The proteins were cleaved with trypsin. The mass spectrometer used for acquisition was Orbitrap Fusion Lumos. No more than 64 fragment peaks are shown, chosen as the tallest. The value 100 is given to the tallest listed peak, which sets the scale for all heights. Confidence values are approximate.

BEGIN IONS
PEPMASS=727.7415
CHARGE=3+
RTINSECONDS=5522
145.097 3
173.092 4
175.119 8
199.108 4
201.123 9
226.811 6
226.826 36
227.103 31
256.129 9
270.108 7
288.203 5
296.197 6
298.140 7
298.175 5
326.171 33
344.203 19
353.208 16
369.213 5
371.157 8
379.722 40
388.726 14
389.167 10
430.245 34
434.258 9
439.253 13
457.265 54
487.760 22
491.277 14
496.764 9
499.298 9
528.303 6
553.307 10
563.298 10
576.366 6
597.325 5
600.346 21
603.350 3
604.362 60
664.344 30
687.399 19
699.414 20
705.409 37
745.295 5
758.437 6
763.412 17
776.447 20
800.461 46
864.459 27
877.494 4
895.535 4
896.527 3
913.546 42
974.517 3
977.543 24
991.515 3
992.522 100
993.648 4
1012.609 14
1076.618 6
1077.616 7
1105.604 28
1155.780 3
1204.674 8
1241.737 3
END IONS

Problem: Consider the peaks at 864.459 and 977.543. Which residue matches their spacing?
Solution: The match is leucine or isoleucine (L/I): gap 113.084, residue mass 113.084.

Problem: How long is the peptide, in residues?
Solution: 17 residues long.

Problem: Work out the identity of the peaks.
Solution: 175.12 -> y1+ +R; 288.20 -> y2+ +L; 563.30 -> y4+ +QM[Oxidation]; 664.34 -> y5+ +T; 763.41 -> y6+ +V; 864.46 -> y7+ +T; 977.54 -> y8+ +L; 1076.62 -> y9+ +V; 434.26 -> b1+ +[TMTpro]-E; 491.28 -> b2+ +G; 604.36 -> b3+ +I; 705.41 -> b4+ +T; 776.45 -> b5+ +A; 877.49 -> b6+ +T; 992.52 -> b7+ +D; 1105.60 -> b8+ +L; 1204.67 -> b9+ +V; 499.30 -> y4-CH4SO+; 600.35 -> y5-CH4SO+; 699.41 -> y6-CH4SO+; 800.46 -> y7-CH4SO+; 913.55 -> y8-CH4SO+; 1012.61 -> y9-CH4SO+; 687.40 -> b4-H2O+; 758.44 -> b5-H2O+; 974.52 -> b7-H2O+; 576.37 -> a3+; 1077.62 -> a8+; 145.10 -> int(TA-CO); 173.09 -> int(TA); 201.12 -> int(TV); 389.17 -> int(TATD)

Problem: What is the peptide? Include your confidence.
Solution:
  [TMTpro]-EGITATDLVLTVTQM[Oxidation]LR | 99%

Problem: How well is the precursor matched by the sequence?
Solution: Taking 727.7422 as the calculated m/z, the error equals -0.9 ppm.

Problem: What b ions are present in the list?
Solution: b1, b2, b3, b4, b5, b6, b7, b8 and b9.

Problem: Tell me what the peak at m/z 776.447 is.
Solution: What appears at m/z 776.447 is b5+, namely the first 5 residues (EGITA), charge 1+.